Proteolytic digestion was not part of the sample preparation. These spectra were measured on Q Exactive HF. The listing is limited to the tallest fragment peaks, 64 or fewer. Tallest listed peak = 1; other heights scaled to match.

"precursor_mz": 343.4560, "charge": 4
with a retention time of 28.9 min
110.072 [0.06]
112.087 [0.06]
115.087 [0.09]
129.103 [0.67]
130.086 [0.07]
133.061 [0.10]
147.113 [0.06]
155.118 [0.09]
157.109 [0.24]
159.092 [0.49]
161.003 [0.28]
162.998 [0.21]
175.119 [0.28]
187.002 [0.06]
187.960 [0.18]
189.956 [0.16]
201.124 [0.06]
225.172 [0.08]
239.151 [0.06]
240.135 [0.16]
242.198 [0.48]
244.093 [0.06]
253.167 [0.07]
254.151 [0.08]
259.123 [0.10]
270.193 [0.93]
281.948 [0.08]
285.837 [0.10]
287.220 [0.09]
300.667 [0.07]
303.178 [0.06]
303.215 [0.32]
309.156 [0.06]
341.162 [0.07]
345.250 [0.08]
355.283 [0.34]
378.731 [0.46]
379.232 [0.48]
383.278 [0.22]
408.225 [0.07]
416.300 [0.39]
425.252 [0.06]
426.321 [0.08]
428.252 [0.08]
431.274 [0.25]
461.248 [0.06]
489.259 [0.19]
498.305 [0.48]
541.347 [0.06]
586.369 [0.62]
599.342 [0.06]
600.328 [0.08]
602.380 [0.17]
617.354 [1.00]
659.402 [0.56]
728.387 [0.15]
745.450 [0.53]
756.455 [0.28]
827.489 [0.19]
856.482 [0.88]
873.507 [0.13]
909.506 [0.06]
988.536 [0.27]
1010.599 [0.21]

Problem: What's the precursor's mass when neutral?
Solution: Mass (neutral) 1369.795 Da, computed as (m/z − 1.00728) × 4.

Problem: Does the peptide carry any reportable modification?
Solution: No reportable modification.

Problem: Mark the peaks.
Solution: 147.113 -> y1+; 303.215 -> y2+; 431.274 -> y3+; 617.354 -> y4+; 745.450 -> y5+; 873.507 -> y6+; 988.536 -> y7+; 270.193 -> b2+; 383.278 -> b3+; 498.305 -> b4+; 129.103 -> y1-H2O+; 130.086 -> y1-NH3+; 600.328 -> y4-NH3+; 300.667 -> y4-NH3++; 856.482 -> y6-NH3+; 599.342 -> y9-NH3++; 253.167 -> b2-NH3+; 242.198 -> a2+; 355.283 -> a3+; 244.093 -> internal DQ; 112.087 -> immonium R-NH3; 159.092 -> immonium W

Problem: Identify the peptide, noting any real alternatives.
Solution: RLIDQKWQRK
Certainty: firm, 99%
Runners-up: -
Likely interfering peptide: KAAPGWLKR (3+), giving 175.119 -> y1+; 416.300 -> y3+; 425.252 -> b5+; 602.380 -> y4+; 659.402 -> y5+; 756.455 -> y6+; 827.489 -> y7+